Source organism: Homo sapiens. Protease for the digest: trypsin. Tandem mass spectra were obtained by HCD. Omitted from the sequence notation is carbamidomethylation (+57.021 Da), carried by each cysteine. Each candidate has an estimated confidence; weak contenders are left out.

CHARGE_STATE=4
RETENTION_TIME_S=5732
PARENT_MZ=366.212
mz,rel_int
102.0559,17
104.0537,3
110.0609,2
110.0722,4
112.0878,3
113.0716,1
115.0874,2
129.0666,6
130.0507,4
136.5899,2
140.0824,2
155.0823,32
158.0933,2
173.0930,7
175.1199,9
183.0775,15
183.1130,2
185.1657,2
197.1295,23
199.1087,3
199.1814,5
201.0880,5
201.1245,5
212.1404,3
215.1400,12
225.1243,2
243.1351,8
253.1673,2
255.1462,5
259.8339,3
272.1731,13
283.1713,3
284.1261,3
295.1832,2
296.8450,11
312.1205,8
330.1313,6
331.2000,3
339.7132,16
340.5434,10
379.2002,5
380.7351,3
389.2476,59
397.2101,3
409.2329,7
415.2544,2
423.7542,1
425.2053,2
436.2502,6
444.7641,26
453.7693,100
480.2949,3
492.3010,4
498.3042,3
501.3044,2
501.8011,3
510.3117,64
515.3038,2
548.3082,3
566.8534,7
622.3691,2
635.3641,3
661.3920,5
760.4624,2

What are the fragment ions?
y1 (175.1199), y2 (272.1731), y2++ (136.5899), y3 (409.2329), y4++ (283.1713), y5++ (339.7132), y6++ (389.2476), y6+++ (259.8339), y7++ (453.7693), y8++ (510.3117), y8+++ (340.5434), y9++ (566.8534), b2 (201.0880), b3 (330.1313), y1-NH3 (158.0933), y2-NH3 (255.1462), y4-NH3 (548.3082), y5-NH3 (661.3920), y5-NH3++ (331.2000), y6-NH3 (760.4624), y6-NH3++ (380.7351), y7-H2O++ (444.7641), y8-H2O++ (501.3044), y8-NH3++ (501.8011), y10-H2O++ (622.3691), b2-H2O (183.0775), b3-H2O (312.1205), b4-H2O (425.2053), a1 (102.0559), a2 (173.0930), internal EI-CO (215.1400), internal EI-H2O (225.1243), internal EI (243.1351), internal EVLR (498.3042), imm. H (110.0722), imm. R-NH3 (112.0878)

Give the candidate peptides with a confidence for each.
EAEILEVLRHPR, very strong

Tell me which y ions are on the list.
y1, y2, y3, y4, y5, y6, y7, y8 and y9.

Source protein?
Oxygen-dependent coproporphyrinogen-III oxidase, mitochondrial (CPOX, P36551), residues 439 to 450.

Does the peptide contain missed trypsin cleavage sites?
Uncut after R9; total 1.

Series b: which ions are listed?
b2 and b3.